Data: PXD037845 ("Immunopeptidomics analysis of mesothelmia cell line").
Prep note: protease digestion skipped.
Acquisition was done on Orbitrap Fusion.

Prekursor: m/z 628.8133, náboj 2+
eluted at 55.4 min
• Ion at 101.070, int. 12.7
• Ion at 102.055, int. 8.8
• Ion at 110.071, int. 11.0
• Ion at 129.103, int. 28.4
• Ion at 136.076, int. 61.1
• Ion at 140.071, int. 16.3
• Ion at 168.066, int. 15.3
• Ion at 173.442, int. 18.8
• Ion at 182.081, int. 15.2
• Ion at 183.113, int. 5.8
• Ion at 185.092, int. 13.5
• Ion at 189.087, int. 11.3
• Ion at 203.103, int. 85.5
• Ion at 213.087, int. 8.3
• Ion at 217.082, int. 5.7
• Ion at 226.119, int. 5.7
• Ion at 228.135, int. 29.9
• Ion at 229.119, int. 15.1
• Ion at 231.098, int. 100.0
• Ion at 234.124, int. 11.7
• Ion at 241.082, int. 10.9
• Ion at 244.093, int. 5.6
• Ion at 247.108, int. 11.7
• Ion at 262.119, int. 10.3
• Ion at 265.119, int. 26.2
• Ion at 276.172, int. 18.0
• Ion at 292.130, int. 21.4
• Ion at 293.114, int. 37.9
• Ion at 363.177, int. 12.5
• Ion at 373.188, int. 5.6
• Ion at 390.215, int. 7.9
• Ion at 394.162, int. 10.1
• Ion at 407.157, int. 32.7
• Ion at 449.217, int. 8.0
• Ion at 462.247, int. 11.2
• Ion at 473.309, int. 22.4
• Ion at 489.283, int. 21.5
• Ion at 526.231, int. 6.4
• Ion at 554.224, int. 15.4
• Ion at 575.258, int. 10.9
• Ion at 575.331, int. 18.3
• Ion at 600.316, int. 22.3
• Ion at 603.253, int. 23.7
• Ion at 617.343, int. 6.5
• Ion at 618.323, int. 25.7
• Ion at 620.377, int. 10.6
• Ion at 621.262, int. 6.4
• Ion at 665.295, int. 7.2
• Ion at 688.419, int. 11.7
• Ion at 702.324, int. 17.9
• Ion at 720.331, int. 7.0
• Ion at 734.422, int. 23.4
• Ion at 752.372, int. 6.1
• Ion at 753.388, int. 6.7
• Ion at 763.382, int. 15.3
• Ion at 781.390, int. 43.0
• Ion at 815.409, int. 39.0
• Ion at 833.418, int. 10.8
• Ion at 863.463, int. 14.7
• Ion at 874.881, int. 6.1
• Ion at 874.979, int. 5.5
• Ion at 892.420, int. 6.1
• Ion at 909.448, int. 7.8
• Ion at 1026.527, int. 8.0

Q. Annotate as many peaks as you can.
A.
473.309: y4
620.377: y5 +F
734.422: y6 +N
863.463: y7 +E
1026.527: y8 +Y
231.098: b2 +TE
394.162: b3 +Y
228.135: y2-18
229.119: y2-17
213.087: b2-18
203.103: a2
390.215: int(NFK)
407.157: int(YEN)
489.283: int(NFKV)
554.224: int(YENF)
101.070: immonium Q
102.055: immonium E
136.076: immonium Y

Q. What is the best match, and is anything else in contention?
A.
* TEYENFKVQV, high, 99%

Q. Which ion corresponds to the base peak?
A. m/z 231.098 is labelled b2, which refers to the first 2 residues (TE), charge 1+.

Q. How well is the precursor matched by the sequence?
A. +2.8 ppm, based on a calculated m/z of 628.8115.